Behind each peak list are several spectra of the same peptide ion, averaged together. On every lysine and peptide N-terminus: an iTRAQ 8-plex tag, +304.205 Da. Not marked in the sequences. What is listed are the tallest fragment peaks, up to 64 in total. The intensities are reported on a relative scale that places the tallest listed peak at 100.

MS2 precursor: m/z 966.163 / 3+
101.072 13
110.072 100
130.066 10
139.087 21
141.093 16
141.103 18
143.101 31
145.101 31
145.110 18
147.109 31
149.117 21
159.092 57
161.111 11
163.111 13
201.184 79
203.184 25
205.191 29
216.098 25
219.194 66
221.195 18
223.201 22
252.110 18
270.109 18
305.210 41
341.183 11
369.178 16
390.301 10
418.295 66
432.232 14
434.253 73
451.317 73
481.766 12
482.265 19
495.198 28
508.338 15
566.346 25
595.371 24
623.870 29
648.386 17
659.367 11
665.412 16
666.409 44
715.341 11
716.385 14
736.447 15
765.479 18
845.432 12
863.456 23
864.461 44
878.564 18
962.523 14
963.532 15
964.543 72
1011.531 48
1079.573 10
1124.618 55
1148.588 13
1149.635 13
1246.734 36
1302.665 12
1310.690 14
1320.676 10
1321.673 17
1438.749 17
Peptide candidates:
1. ITESEFLWQHNQDPMAVDK, probability 0.99
Modifications: only the fixed ones; Molecular formula: C115[13C]14H198N32[15N]2O39S; Calculated monoisotopic mass: 2895.4687 Da; Bond coverage: 16 of 18; From protein: Transaldolase B (talB, P0A870); Protein positions: 276-294; Order not shown by the fragments: T2-E3, S4-E5
Explained peaks: 101.072 = Q immonium, 110.072 = H immonium, 159.092 = W immonium, 252.110 = internal HN, 305.210 = cleaved tag, 390.301 = a1+, 418.295 = b1+, 434.253 = y5++, 451.317 = y1+, 495.198 = internal HNQD, 566.346 = y2+, 648.386 = b3+, 665.412 = y3+, 736.447 = y4+, 845.432 = b11++, 864.461 = b5+, 964.543 = y6+, 1011.531 = b6+, 1079.573 = y7+, 1124.618 = b7+, 1310.690 = b8+, 1321.673 = y9+, 1438.749 = b9+

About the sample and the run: This sample is of Escherichia coli origin. Peptide fragmentation: HCD.